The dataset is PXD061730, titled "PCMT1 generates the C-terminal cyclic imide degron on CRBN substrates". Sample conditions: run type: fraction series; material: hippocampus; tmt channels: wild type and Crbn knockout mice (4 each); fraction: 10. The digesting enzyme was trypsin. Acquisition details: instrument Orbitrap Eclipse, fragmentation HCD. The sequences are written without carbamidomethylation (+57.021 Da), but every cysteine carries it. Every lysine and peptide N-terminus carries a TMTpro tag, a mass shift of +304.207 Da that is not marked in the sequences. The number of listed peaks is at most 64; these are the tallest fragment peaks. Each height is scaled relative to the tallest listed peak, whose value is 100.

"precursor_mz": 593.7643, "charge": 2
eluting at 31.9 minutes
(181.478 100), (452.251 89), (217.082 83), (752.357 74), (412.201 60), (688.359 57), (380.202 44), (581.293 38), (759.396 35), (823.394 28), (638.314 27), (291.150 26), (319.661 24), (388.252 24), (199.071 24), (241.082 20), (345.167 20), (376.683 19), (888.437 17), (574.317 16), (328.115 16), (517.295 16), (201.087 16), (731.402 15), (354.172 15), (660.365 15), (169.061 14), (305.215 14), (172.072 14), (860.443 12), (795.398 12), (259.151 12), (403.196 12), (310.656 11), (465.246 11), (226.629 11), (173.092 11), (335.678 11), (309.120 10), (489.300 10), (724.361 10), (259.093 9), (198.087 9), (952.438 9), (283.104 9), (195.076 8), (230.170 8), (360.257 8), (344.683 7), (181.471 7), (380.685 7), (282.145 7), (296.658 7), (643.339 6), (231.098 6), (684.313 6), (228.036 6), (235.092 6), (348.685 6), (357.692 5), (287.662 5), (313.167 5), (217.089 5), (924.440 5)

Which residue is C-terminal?
S, serine.

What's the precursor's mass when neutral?
Computed: 1185.514 Da. Method: (m/z − 1.00728) × 2.

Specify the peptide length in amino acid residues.
8 residues in total.

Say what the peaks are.
235.092 (y2) | 452.251 (b1) | 581.293 (b2) | 638.314 (b3) | 752.357 (b4) | 823.394 (b5) | 952.438 (b6) | 217.082 (y2-H2O) | 517.295 (b2-CH4SO) | 574.317 (b3-CH4SO) | 688.359 (b4-CH4SO) | 759.396 (b5-CH4SO) | 888.437 (b6-CH4SO) | 724.361 (a4) | 795.398 (a5) | 924.440 (a6) | 305.215 (intact tag)

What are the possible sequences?
M[+15.9949]EGNAEES
Assignment confidence: 0.99
Close rivals: -

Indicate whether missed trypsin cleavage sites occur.
The peptide contains none.

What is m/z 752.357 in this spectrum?
m/z: 752.357 | Ion: b4 | Description: the first 4 residues (MEGN), charge 1+

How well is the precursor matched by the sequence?
The error is -0.3 ppm relative to the theoretical m/z of 593.7645.